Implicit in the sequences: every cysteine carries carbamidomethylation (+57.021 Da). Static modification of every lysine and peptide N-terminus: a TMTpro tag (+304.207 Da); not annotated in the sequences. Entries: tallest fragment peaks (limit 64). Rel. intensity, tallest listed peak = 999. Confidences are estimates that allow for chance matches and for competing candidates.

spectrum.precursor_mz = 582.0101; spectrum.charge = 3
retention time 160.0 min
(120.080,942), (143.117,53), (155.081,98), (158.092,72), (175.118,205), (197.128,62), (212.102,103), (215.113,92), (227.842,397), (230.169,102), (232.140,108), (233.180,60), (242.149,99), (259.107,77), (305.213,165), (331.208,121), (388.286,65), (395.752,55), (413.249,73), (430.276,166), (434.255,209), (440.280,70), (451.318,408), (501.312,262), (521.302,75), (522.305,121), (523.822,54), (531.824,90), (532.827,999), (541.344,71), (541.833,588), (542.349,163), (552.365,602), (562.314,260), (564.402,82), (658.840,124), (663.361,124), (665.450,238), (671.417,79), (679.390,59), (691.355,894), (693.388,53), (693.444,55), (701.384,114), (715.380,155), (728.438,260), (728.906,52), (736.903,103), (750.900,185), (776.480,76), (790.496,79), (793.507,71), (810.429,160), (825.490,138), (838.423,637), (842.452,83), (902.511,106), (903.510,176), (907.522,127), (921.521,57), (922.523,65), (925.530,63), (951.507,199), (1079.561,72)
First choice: EQEFLQLTK
Probability correct: 99%
Precursor error: +1.2 ppm
Share of listed intensity explained: 44%
Bonds covered: 8 of 8
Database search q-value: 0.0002
Protein: Kelch repeat and BTB domain-containing protein 8 (KBTBD8, Q8NFY9)
Residues: 185-193
Matched peaks:
120.08	Imm-F
242.15	LQ internal
305.21	tag ion
434.26	b_1
451.32	y_1
552.37	y_2
562.31	b_2
663.36	a_3
665.45	y_3
691.36	b_3
776.48	y_4-NH3
793.51	y_4
810.43	a_4
838.42	b_4
951.51	b_5
1079.56	b_6

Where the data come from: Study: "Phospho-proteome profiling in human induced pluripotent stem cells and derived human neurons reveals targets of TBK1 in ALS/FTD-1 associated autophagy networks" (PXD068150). Material from Homo sapiens was analysed. Conditions of this sample: method: TMTpro 18-plex, Orbitrap HCD MS2. The protease here was trypsin. Fragmentation was carried out by HCD.